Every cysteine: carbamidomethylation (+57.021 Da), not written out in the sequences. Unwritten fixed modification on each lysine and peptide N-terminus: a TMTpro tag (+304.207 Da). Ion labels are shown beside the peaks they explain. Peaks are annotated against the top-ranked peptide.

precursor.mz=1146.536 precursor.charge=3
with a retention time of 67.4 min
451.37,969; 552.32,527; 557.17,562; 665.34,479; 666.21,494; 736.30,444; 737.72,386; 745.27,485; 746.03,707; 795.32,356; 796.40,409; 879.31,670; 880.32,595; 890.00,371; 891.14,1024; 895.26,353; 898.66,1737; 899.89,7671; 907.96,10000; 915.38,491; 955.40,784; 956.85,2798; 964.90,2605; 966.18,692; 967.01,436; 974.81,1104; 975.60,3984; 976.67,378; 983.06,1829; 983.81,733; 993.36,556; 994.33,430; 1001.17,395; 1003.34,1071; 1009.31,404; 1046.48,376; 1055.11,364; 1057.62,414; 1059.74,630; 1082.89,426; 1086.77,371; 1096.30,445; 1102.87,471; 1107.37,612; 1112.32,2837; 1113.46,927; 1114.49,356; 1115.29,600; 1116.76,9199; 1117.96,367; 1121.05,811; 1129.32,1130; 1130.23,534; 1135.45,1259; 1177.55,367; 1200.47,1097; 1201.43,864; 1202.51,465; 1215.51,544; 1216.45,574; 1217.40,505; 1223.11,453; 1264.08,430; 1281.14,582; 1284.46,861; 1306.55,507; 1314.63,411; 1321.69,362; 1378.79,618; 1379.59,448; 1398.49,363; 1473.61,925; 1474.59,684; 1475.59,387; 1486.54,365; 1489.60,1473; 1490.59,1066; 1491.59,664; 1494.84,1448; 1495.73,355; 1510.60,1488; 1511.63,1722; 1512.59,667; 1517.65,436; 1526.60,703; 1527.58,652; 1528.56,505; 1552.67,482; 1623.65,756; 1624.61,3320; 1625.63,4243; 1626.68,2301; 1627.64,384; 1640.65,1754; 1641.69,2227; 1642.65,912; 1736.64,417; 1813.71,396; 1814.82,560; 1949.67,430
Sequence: unknown

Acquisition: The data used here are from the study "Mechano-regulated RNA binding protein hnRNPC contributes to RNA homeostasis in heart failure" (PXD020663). Sample organism: Homo sapiens. The protease here was trypsin. The spectra come from Orbitrap Fusion Lumos, and fragmentation was by CID. Expect fragment mass errors of up to 0.5 m/z.